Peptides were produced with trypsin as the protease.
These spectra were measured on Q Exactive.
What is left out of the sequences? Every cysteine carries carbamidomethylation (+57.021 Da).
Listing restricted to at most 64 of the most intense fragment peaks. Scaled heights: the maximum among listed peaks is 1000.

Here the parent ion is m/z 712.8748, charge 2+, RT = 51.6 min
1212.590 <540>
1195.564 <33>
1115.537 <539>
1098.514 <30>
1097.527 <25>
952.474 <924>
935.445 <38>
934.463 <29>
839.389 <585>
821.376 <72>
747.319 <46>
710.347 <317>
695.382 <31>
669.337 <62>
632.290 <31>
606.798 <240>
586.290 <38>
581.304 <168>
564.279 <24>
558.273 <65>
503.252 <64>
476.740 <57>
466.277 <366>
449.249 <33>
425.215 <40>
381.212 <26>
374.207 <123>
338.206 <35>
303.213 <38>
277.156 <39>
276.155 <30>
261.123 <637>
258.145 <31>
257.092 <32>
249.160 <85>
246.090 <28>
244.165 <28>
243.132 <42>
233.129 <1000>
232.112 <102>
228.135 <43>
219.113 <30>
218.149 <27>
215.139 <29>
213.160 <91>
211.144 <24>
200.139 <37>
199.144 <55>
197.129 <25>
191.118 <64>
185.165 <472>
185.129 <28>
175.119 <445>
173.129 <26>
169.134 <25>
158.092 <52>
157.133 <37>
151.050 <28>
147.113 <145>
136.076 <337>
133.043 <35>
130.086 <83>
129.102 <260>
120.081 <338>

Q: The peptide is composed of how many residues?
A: Number of residues: 11.

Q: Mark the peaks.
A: 136.076 is immonium Y; 158.092 is y1-NH3; 169.134 is internal-VP-CO; 175.119 is y1; 185.165 is a2; 197.129 is internal-VP; 213.160 is b2; 215.139 is internal-LE-CO; 233.129 is internal-PY-CO; 243.132 is internal-LE; 249.160 is internal-YL-CO; 261.123 is internal-PY; 277.156 is internal-YL; 303.213 is y2; 374.207 is internal-PYL; 449.249 is y3-NH3; 466.277 is y3; 476.740 is y7 2+; 503.252 is internal-PYLE; 558.273 is y8 2+; 564.279 is y4-NH3; 581.304 is y4; 606.798 is y9 2+; 632.290 is internal-PYLEE; 710.347 is y5; 747.319 is internal-PYLEED; 821.376 is y6-H2O; 839.389 is y6; 934.463 is y7-H2O; 935.445 is y7-NH3; 952.474 is y7; 1097.527 is y8-H2O; 1098.514 is y8-NH3; 1115.537 is y8; 1195.564 is y9-NH3; 1212.590 is y9

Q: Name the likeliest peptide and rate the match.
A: LVPYLEEDYKR (near certain, 99%)

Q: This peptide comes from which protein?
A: Ornithine cyclodeaminase (arcB, Q73J22), residues 28 to 38.